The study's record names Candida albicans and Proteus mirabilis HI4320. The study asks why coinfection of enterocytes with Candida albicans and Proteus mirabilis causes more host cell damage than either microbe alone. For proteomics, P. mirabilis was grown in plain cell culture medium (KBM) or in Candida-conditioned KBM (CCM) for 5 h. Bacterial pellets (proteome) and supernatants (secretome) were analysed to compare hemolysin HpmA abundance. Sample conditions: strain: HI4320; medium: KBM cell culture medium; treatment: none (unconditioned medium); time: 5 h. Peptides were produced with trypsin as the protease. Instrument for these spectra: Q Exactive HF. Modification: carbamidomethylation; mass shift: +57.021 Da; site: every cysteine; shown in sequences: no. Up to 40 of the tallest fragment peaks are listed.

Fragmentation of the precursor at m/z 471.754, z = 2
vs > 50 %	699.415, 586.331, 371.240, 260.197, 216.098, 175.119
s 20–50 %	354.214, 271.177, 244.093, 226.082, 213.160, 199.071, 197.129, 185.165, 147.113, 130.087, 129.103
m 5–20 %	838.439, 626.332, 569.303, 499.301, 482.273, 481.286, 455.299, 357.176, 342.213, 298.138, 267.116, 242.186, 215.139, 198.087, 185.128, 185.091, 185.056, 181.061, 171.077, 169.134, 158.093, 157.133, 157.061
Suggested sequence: NELSQPVR (99%)
PTMs: none; Elemental formula: C39H67N13O14; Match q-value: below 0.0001; From protein: Chaperone SurA (surA, B4F2I0); Residues: 367-374; Neutral mass: 941.493 Da
Fragment ions:
- y1, 175.12
- y3, 371.24
- y4, 499.30
- y5, 586.33
- y6, 699.42
- b2, 244.09
- b3, 357.18
- y1-NH3, 158.09
- y3-NH3, 354.21
- y4-H2O, 481.29
- y4-NH3, 482.27
- y5-NH3, 569.30
- b2-H2O, 226.08
- a2, 216.10
- int PV-CO, 169.13
- int PV, 197.13